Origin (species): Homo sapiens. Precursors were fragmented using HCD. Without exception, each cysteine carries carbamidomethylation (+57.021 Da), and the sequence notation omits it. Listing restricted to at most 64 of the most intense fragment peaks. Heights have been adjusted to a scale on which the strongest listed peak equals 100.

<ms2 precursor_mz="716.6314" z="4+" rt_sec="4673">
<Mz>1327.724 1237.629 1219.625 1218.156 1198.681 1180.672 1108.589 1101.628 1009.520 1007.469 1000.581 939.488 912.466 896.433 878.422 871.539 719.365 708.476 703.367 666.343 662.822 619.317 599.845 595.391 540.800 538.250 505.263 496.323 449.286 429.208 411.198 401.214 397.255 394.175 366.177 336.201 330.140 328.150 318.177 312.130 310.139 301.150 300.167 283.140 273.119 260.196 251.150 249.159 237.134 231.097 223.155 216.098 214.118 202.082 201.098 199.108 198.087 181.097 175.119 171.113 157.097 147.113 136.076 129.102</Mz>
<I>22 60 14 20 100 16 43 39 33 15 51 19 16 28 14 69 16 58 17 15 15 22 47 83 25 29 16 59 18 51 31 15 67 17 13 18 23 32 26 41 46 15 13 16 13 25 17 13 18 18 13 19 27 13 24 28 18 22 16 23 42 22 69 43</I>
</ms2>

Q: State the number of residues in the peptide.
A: It has 26 residues.

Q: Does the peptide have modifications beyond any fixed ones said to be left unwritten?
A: None.

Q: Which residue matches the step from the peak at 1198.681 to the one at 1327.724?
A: The residue matching the gap of 129.043 is glutamate (E), residue mass 129.043.

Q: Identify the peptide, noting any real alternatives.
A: VGGSQPPDIDKTELVEPTEYLVVHLK
Match confidence: near certain, 99%

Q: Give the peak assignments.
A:
a2	129.102
imm Y	136.076
y1	147.113
b2	157.097
PT-28 internal	171.113
PT-18 internal	181.097
SQ-18 internal	198.087
PT internal	199.108
GGS internal	202.082
b3	214.118
SQ internal	216.098
HL-28 internal	223.155
TE internal	231.097
VH internal	237.134
HL internal	251.150
y2	260.196
GSQ internal	273.119
b4-18	283.140
b4	301.150
PPD internal	310.139
EPT internal	328.150
GGSQ internal	330.140
VVH internal	336.201
y3	397.255
a5	401.214
b5-18	411.198
b5	429.208
LVVH internal	449.286
y4	496.323
EYLV internal	505.263
PPDID internal	538.250
y5	595.391
y10(2+)	599.845
b13(2+)	662.822
PPDIDK internal	666.343
PTEYLV internal	703.367
y6	708.476
b14(2+)	719.365
y7	871.539
y8	1000.581
y9	1101.628
y10-18	1180.672
y10	1198.681
y21(2+)	1218.156
y11	1327.724

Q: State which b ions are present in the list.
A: b2, b3, b4, b5, b13 and b14.

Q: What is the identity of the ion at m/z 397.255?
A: Peak m/z 397.255 -> y3: the last 3 residues (HLK), charge 1+.

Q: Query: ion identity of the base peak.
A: That's y10 at m/z 1198.681, in other words the last 10 residues (PTEYLVVHLK), charge 1+.

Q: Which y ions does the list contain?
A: y1, y2, y3, y4, y5, y6, y7, y8, y9, y10, y11 and y21.